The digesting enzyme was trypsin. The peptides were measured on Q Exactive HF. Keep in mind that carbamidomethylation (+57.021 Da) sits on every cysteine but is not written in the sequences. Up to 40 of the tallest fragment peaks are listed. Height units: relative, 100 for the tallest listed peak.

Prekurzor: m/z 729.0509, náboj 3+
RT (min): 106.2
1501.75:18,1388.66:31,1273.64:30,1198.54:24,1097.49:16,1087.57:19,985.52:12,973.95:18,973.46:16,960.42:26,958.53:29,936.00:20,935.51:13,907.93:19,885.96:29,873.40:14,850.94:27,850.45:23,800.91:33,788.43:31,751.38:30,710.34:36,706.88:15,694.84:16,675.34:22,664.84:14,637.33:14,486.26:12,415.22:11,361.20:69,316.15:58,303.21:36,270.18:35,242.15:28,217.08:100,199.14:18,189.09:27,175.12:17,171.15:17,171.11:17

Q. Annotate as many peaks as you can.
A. 175.12 = y1 | 303.21 = y2 | 675.34 = y5 | 788.43 = y6 | 958.53 = y8 | 1087.57 = y9 | 1273.64 = y11 | 637.33 = y11++ | 1388.66 = y12 | 694.84 = y12++ | 1501.75 = y13 | 751.38 = y13++ | 800.91 = y14++ | 850.45 = y15++ | 885.96 = y16++ | 935.51 = y17++ | 217.08 = b2 | 316.15 = b3 | 415.22 = b4 | 486.26 = b5 | 189.09 = a2 | 171.11 = int(VA) | 171.15 = int(VV-CO) | 199.14 = int(VV) | 270.18 = int(VVA) | 936.00 = y17++ isotope

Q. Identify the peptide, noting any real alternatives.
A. SEVVAVVLDGEEGIIEQDKR (prob. 99%)
Likely interfering peptide: GALMNLEFITHSYPHDWR, charge 3, m/z 729.69; its peaks: 242.15 = b3 | 361.20 = y2 | 710.34 = y5 | 873.40 = y6 | 1097.49 = y8 | 1198.54 = y9